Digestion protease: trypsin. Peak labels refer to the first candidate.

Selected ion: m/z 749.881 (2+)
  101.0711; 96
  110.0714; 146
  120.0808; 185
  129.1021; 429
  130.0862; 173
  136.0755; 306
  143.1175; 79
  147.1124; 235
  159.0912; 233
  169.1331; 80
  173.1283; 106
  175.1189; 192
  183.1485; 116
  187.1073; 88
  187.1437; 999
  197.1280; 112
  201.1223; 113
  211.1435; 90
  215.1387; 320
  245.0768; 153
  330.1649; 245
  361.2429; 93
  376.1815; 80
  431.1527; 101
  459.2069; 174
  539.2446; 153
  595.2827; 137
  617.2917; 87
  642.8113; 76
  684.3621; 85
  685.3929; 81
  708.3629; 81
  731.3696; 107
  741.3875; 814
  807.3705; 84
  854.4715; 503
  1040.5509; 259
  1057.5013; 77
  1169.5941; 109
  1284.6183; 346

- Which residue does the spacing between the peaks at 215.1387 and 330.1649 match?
  For a gap of 115.0262, the match is aspartate (D), with residue mass 115.0269.

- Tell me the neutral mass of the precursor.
  1497.747 Da [(m/z − 1.00728) × 2].

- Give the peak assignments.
  immonium H (110.0714) | y1-H2O (129.1021) | y1-NH3 (130.0862) | y1 (147.1124) | immonium W (159.0912) | a2 (187.1437) | b2-H2O (197.1280) | b2 (215.1387) | int DE (245.0768) | b3 (330.1649) | y3 (361.2429) | int DEW (431.1527) | b4 (459.2069) | y11^2+ (642.8113) | y6 (684.3621) | y7 (741.3875) | y8 (854.4715) | y9 (1040.5509) | y10 (1169.5941) | y11 (1284.6183)

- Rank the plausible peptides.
  TLDEWLGGHETLK (prob. 99%)

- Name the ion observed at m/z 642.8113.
  Ion: y11^2+. m/z: 642.8113. Corresponds to the last 11 residues (DEWLGGHETLK), charge 2+.

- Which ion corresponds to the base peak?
  The ion a2 accounts for m/z 187.1437: the first 2 residues (TL), charge 1+, minus CO.